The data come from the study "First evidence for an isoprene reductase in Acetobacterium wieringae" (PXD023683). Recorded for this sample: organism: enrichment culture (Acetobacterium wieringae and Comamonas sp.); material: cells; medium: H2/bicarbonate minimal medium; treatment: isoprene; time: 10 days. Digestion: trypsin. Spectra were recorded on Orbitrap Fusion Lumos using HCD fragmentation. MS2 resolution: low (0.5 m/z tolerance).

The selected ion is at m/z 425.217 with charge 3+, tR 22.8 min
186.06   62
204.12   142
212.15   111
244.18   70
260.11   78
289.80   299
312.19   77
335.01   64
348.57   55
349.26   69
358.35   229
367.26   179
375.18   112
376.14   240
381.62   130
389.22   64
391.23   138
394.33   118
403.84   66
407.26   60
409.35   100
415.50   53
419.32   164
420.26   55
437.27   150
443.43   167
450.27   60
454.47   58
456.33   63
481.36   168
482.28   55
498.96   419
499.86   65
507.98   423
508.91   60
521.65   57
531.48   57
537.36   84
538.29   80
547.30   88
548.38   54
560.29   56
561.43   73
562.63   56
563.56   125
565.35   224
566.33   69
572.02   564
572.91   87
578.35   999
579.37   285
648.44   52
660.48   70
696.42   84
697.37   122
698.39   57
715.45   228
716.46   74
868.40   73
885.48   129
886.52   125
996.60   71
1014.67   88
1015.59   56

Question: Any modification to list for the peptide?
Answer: Modifications to report: none.

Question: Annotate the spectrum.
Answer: 204.12 y2, 367.26 y3, 481.36 y4, 578.35 y5, 289.80 y5(2+), 715.45 y6, 358.35 y6(2+), 885.48 y8, 443.43 y8(2+), 1014.67 y9, 507.98 y9(2+), 572.02 y10(2+), 381.62 y10(3+), 260.11 b2, 389.22 b3, 696.42 b6, 454.47 b8(2+), 498.96 y9-H2O(2+), 419.32 prec-H2O(3+), 482.28 y4 13C, 579.37 y5 13C, 716.46 y6 13C, 1015.59 y9 13C

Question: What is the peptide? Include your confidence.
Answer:
* MKEGIHPNYGK, probability 0.99

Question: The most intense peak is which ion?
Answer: The peak at m/z 578.35 is the ion y5, which here means the last 5 residues (PNYGK), charge 1+.

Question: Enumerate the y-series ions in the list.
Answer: y2, y3, y4, y5, y6, y8, y9 and y10.

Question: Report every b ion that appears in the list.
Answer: b2, b3, b6 and b8.

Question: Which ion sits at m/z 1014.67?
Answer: The peak at m/z 1014.67 is assigned to y9, which represents the last 9 residues (EGIHPNYGK), charge 1+.